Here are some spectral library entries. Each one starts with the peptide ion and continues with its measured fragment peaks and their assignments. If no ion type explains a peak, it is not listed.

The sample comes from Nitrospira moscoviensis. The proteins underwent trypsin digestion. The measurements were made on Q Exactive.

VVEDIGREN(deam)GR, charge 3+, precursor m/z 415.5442
[86.097]=68 "imm. L/I"
[102.055]=14 "imm. E"
[112.087]=8 "imm. R-NH3"
[143.117]=100 "internal IG-CO"
[158.092]=11 "y1-NH3"
[171.112]=49 "internal IG"
[171.148]=57 "a2"
[175.118]=32 "y1"
[199.143]=11 "b2"
[201.122]=12 "internal VE-CO"
[217.081]=4 "internal ED-CO"
[227.064]=4 "internal ED-H2O"
[229.117]=10 "internal VE"
[232.139]=53 "y2"
[245.077]=6 "internal ED"
[344.142]=3 "internal VED"
[347.165]=7 "y3"
[401.710]=48 "y7++"
[456.252]=5 "internal IGRE"
[459.223]=12 "y8++"
[476.209]=5 "y4"
[514.738]=3 "y9-H2O++"
[515.236]=4 "y9-NH3++"
[523.744]=28 "y9++"
[573.278]=23 "y10++"
[672.301]=9 "y6-NH3"
Match confidence: 99%

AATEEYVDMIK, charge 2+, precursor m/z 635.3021
[102.055]=18 "imm. E"
[104.053]=14 "imm. M"
[115.086]=97 "a2"
[129.102]=31 "y1-H2O"
[130.086]=34 "y1-NH3"
[136.075]=65 "imm. Y"
[143.081]=100 "b2"
[145.096]=8 "internal AT-CO"
[147.112]=84 "y1"
[155.080]=13 "internal AT-H2O"
[173.092]=19 "internal AT"
[203.102]=82 "internal TE-CO"
[213.086]=35 "internal TE-H2O"
[215.102]=7 "internal VD"
[226.117]=32 "b3-H2O"
[231.096]=75 "internal TE"
[241.081]=11 "internal EE-H2O"
[244.127]=29 "b3"
[247.073]=18 "internal DM"
[259.091]=14 "internal EE"
[260.195]=36 "y2"
[293.112]=9 "internal EY"
[342.127]=8 "internal TEE-H2O"
[346.142]=14 "internal VDM"
[355.159]=19 "b4-H2O"
[360.137]=20 "internal TEE"
[378.164]=34 "internal YVD"
[391.235]=62 "y3"
[484.205]=7 "b5-H2O"
[506.262]=58 "y4"
[507.204]=13 "internal EYVD"
[509.204]=11 "internal YVDM"
[523.201]=9 "internal TEEY"
[590.779]=7 "y10-H2O++"
[591.278]=9 "y10-H2O++ isotope"
[605.328]=41 "y5"
[768.390]=59 "y6"
[879.428]=17 "y7-H2O"
[880.416]=8 "y7-NH3"
[897.435]=62 "y7"
[1026.478]=22 "y8"
[1127.528]=13 "y9"
Match confidence: 99%

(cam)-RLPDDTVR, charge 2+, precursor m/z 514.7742
[72.081]=33 "imm. V"
[74.060]=8 "imm. T"
[86.096]=27 "imm. L/I"
[112.086]=20 "imm. R-NH3"
[158.092]=17 "y1-NH3"
[175.118]=100 "y1"
[183.148]=8 "internal LP-CO"
[211.142]=13 "internal LP"
[214.128]=9 "b1"
[274.184]=6 "y2"
[299.217]=6 "a2"
[327.212]=7 "b2"
[375.234]=34 "y3"
[490.258]=20 "y4"
[539.290]=23 "b4"
[654.318]=29 "b5"
[702.335]=26 "y6"
[755.359]=14 "b6"
[815.410]=10 "y7"
Match confidence: 85%